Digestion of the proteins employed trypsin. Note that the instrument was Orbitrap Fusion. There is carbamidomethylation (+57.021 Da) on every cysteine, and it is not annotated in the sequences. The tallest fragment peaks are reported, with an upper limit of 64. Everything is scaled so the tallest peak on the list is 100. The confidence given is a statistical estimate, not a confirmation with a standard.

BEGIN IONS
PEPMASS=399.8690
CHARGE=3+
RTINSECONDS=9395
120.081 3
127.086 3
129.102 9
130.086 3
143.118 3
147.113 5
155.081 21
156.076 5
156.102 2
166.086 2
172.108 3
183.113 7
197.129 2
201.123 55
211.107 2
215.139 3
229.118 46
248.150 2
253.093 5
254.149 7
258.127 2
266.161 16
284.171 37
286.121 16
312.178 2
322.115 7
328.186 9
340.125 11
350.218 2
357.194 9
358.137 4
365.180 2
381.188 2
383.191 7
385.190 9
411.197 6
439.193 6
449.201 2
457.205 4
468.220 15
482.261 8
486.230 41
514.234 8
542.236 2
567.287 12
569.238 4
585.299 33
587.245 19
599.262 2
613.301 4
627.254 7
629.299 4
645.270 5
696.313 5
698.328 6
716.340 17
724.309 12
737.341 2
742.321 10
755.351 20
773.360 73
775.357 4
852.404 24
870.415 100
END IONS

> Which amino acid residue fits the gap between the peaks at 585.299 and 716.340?
The gap amounts to 131.041; the matching residue is methionine (M) at residue mass 131.040.

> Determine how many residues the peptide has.
Number of residues: 11.

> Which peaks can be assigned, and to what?
147.113 [y1 +K] | 284.171 [y2 +H] | 486.230 [y4 +SD] | 585.299 [y5 +V] | 716.340 [y6 +M] | 773.360 [y7 +G] | 870.415 [y8 +P] | 229.118 [b2 +VE] | 328.186 [b3 +V] | 482.261 [b5 +PG] | 613.301 [b6 +M] | 129.102 [y1-H2O] | 130.086 [y1-NH3] | 266.161 [y2-H2O] | 381.188 [y3-H2O] | 468.220 [y4-H2O] | 567.287 [y5-H2O] | 698.328 [y6-H2O] | 755.351 [y7-H2O] | 852.404 [y8-H2O] | 211.107 [b2-H2O] | 201.123 [a2] | 127.086 [internal PG-CO] | 155.081 [internal PG] | 197.129 [internal VP] | 253.093 [internal DH] | 254.149 [internal VPG] | 286.121 [internal PGM] | 322.115 [internal SDH-H2O] | 340.125 [internal SDH] | 383.191 [internal EVPG] | 385.190 [internal VPGM] | 439.193 [internal VSDH] | 587.245 [internal PGMVSD]

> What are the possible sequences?
VEVPGMVSDHK
Assignment confidence: 0.99
Alternatives: none

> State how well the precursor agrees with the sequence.
theoretical_mz=399.8693; error=-0.7 ppm.

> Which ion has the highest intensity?
That peak, m/z 870.415, is y8: the last 8 residues (PGMVSDHK), charge 1+.